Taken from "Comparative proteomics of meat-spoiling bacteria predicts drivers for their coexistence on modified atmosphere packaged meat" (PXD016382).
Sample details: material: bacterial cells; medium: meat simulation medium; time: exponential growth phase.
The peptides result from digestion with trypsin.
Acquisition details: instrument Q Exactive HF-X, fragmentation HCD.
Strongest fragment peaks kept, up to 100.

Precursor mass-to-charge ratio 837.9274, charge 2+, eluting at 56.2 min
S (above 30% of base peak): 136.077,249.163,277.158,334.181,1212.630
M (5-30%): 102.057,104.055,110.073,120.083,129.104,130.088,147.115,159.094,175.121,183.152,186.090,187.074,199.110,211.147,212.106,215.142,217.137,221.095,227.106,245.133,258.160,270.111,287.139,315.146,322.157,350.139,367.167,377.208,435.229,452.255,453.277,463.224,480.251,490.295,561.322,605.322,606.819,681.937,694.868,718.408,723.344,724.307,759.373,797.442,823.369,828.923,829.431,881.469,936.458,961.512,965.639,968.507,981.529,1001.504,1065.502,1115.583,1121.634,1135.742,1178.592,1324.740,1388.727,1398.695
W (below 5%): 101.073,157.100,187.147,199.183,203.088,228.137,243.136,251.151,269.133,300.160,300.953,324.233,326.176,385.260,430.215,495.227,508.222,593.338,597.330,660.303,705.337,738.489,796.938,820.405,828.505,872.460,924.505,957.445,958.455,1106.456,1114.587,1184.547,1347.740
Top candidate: IYGEPFSYIDITEK
Probability correct: 0.99
Monoisotopic mass: 1673.8189 Da
Mass error: +12.8 ppm
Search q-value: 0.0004
Protein's organism: Carnobacterium maltaromaticum
Order not shown by the fragments: I1-Y2, T12-E13
Marked peaks: 102.057 imm E, 120.083 imm F, 129.104 y1-H2O, 130.088 y1-NH3, 136.077 imm Y, 147.115 y1, 187.074 int. GE, 187.147 int. IT-CO, 199.110 int. EP-CO, 215.142 int. IT, 217.137 int. PF-CO, 221.095 int. YG, 227.106 int. EP, 245.133 int. PF, 249.163 a2, 277.158 b2, 334.181 b3, 350.139 int. YGE, 377.208 y3, 435.229 a4, 463.224 b4, 490.295 y4, 495.227 int. PFSY, 605.322 y5, 606.819 y10++, 718.408 y6, 723.344 int. PFSYID, 828.923 parent-H2O++, 829.431 parent-H2O++ iso1, 881.469 y7, 957.445 b8, 958.455 b8 iso1, 968.507 y8, 1115.583 y9, 1212.630 y10, 1398.695 y12